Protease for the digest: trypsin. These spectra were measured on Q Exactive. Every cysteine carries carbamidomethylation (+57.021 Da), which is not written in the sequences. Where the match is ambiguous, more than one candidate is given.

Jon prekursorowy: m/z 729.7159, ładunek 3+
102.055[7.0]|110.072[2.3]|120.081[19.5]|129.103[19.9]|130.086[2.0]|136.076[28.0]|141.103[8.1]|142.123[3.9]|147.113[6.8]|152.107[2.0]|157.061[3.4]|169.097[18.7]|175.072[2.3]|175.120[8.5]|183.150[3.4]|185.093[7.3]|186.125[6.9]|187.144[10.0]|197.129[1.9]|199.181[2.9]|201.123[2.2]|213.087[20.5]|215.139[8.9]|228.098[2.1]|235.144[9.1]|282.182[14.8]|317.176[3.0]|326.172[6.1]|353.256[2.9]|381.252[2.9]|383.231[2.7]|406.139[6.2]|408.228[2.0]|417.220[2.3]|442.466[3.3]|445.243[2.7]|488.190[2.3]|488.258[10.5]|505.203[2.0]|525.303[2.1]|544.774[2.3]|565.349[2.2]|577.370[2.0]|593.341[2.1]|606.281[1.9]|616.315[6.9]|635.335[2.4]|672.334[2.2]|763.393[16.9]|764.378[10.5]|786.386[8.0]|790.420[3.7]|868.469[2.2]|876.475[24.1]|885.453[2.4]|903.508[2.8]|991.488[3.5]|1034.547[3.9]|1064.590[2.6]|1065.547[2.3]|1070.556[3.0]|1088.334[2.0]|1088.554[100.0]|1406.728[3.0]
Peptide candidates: {"LTPALVSGM(ox)NVPDIFQAQNR": 0.99}
Intensity explained: 65%; Source protein: ABC transporter, solute-binding protein (FUT82_03110, A0A0B7GVX3); Position in protein: 81-100; Stretches of unproven order: L1-T2, P3-A4, L5-V11, Q18-N19
Ion assignments:
120.08,Imm-F
141.10,internal-PA-CO
169.10,internal-PA
175.12,y1
185.09,internal-PD-CO
187.14,a2
197.13,b2-H2O
213.09,internal-PD
215.14,b2
282.18,internal-PAL
326.17,internal-PDI
381.25,internal-PALV
383.23,b4
406.14,internal-SGM(ox)N
417.22,y3
488.26,y4
525.30,internal-PALVSG
544.77,y9++
577.37,b6-H2O
616.32,y5
672.33,internal-PDIFQA
763.39,y6
868.47,b9-H2O
876.48,y7
991.49,y8
1070.56,y9-H2O
1088.55,y9
1406.73,b14-H2O